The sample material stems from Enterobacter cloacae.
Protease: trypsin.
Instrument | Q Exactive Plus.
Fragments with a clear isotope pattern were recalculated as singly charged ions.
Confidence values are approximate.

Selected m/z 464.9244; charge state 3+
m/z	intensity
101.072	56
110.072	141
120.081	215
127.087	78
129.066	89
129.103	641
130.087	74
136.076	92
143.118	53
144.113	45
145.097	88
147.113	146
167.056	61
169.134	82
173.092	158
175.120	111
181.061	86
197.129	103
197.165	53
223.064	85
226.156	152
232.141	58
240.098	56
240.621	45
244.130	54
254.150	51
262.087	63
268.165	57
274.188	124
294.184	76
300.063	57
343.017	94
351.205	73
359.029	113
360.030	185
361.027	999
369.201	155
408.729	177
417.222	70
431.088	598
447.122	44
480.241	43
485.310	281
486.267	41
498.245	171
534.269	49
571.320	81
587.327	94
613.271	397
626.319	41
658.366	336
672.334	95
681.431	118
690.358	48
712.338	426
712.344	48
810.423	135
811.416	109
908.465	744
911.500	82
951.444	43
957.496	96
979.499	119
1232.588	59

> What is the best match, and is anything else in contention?
1) KITAAPVVDEHGR (0.99)

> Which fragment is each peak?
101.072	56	unassigned
110.072	141	H immonium
120.081	215	unassigned
127.087	78	unassigned
129.066	89	unassigned
129.103	641	unassigned
130.087	74	unassigned
136.076	92	unassigned
143.118	53	unassigned
144.113	45	unassigned
145.097	88	unassigned
147.113	146	unassigned
167.056	61	unassigned
169.134	82	unassigned
173.092	158	unassigned
175.120	111	y1
181.061	86	unassigned
197.129	103	unassigned
197.165	53	unassigned
223.064	85	unassigned
226.156	152	unassigned
232.141	58	y2
240.098	56	unassigned
240.621	45	y4-H2O^2
244.130	54	int(TAA)
254.150	51	unassigned
262.087	63	unassigned
268.165	57	int(APV)
274.188	124	unassigned
294.184	76	unassigned
300.063	57	unassigned
343.017	94	unassigned
351.205	73	unassigned
359.029	113	unassigned
360.030	185	unassigned
361.027	999	unassigned
369.201	155	y3
408.729	177	unassigned
417.222	70	unassigned
431.088	598	unassigned
447.122	44	unassigned
480.241	43	unassigned
485.310	281	b5
486.267	41	unassigned
498.245	171	y4
534.269	49	unassigned
571.320	81	unassigned
587.327	94	unassigned
613.271	397	y5
626.319	41	unassigned
658.366	336	unassigned
672.334	95	unassigned
681.431	118	b7
690.358	48	unassigned
712.338	426	y6
712.344	48	unassigned
810.423	135	unassigned
811.416	109	y7
908.465	744	y8
911.500	82	unassigned
951.444	43	unassigned
957.496	96	unassigned
979.499	119	y9
1232.588	59	unassigned

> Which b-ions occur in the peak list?
b5 and b7.

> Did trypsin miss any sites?
1 skipped, after K1.

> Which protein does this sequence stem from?
Arabinose 5-phosphate isomerase (TUM16652_19340, A0ABD0BPX7), residues 293 to 305 (shared; other genes: 1).